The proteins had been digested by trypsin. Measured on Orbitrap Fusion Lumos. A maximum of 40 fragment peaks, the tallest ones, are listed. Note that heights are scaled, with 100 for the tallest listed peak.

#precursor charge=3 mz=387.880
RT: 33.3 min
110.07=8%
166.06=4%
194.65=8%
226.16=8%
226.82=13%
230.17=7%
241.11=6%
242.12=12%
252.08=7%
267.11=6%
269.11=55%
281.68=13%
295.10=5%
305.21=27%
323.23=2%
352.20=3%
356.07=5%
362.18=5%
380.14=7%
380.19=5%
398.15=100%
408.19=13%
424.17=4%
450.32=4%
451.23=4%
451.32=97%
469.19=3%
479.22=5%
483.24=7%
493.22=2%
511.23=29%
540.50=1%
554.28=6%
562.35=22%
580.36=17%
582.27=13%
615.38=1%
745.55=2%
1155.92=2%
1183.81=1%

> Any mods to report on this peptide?
Yes. Modification(s): a TMTpro tag on K7.

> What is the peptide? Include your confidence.
MHELAEK[+304.2071], 0.98

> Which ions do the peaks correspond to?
[(398.15, "b3"), (451.32, "y1"), (269.11, "b2"), (511.23, "b4"), (305.21, "tag ion"), (562.35, "y2-H2O"), (580.36, "y2"), (281.68, "y2-H2O²⁺"), (582.27, "b5"), (110.07, "imm H"), (226.16, "y1²⁺"), (380.14, "b3-H2O"), (483.24, "a4"), (267.11, "internal-HE"), (241.11, "a2"), (554.28, "a5"), (362.18, "internal-HEL-H2O"), (380.19, "internal-HEL"), (451.23, "internal-HELA"), (493.22, "b4-H2O")]

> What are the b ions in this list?
b2, b3, b4 and b5.

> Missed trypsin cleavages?
Zero missed sites.